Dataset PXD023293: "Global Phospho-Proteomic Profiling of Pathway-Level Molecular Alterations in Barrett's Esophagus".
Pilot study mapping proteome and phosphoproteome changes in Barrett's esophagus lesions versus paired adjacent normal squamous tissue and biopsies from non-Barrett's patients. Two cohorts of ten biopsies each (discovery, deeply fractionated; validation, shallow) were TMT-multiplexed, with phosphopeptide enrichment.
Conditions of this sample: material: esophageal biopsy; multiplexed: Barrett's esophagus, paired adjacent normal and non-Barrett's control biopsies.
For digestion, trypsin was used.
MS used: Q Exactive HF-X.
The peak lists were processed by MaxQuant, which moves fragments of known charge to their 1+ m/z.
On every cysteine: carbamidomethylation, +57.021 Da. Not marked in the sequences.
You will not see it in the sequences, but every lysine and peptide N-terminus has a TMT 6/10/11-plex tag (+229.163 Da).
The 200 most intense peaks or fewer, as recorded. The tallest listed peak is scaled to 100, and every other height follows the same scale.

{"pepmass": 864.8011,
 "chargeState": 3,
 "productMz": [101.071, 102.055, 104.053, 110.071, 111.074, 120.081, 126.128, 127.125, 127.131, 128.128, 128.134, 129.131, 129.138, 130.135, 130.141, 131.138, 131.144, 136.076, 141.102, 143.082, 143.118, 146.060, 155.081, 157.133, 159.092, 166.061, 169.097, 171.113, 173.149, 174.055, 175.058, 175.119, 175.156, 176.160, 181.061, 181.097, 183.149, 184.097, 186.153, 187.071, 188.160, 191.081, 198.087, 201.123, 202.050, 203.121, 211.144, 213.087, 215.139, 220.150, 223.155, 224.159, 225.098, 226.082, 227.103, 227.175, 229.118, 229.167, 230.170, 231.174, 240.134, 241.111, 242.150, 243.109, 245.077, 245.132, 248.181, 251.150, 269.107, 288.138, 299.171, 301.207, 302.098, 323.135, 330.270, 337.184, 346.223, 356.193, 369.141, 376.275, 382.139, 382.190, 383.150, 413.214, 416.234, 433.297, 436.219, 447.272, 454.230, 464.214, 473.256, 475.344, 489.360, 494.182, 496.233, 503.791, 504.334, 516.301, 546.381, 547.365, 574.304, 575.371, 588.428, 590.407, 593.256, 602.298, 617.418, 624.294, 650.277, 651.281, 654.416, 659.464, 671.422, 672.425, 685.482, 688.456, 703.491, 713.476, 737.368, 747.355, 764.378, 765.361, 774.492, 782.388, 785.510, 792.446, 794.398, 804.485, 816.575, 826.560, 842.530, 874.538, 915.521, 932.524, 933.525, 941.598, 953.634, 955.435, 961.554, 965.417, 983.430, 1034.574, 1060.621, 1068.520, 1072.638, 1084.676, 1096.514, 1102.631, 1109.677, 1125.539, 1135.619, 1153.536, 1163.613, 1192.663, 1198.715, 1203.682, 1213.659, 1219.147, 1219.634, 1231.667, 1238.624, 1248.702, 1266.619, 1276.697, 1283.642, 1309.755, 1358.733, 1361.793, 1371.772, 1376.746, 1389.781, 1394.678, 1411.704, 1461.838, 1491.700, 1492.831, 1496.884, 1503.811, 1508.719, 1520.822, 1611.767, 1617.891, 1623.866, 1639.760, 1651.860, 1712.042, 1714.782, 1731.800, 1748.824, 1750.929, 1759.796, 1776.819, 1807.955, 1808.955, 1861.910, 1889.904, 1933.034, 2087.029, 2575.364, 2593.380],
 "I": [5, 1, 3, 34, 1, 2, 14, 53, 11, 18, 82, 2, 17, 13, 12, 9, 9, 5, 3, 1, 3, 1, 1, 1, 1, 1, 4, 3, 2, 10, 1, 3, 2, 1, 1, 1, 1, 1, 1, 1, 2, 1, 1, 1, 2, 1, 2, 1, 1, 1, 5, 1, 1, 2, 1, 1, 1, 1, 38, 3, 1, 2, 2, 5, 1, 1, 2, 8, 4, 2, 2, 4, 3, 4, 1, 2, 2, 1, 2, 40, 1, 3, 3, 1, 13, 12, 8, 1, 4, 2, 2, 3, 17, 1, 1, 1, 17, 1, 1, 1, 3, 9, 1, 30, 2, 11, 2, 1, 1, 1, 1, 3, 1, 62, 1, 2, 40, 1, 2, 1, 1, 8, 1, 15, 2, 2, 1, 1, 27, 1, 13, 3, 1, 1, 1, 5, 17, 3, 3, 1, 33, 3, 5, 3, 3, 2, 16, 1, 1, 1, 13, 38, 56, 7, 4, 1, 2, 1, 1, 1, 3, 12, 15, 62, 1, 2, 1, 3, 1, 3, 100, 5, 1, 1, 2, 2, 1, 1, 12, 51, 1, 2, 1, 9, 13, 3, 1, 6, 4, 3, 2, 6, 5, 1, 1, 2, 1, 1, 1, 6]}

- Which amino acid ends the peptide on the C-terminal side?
  That is lysine (K).

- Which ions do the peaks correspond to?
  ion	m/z
y1	376.275
y2	489.360
y3	590.407
y4	703.491
y5	816.575
y6	953.634
y7	1084.676
y8	1198.715
y11	1496.884
b1	301.207
b2	416.234
b3	473.256
b4	602.298
b5	765.361
b6	983.430
b7	1096.514
b8	1153.536
b9	1266.619
b10	1394.678
b11	1508.719
b12	1639.760
b13	1776.819
b14	1889.904
y4-H2O	685.482
y9-NH3	1309.755
b5-H2O	747.355
b6-H2O	965.417
b11-NH3	1491.700
b13-NH3	1759.796
a4	574.304
a5	737.368
a6	955.435
a7	1068.520
a8	1125.539
a9	1238.624
a12	1611.767
a13	1748.824
a14	1861.910
internal GLQ	299.171
internal DGE	302.098
internal LQN	356.193
internal MHL	382.190
internal NMH	383.150
internal GLQN	413.214
internal NMHL	496.233
Q immonium	101.071
E immonium	102.055
M immonium	104.053
H immonium	110.071
Y immonium	136.076
W immonium	159.092
whole tag	230.170
reporter ion	126.128
reporter ion	127.125
reporter ion	127.131
reporter ion	128.128
reporter ion	128.134
reporter ion	129.131
reporter ion	129.138
reporter ion	130.135
reporter ion	130.141
reporter ion	131.138
reporter ion	131.144
H immonium isotope	111.074
whole tag isotope	231.174

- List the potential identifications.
  ADGEYW(+31.99)LGLQNMHLLTLK
Reliability: 0.90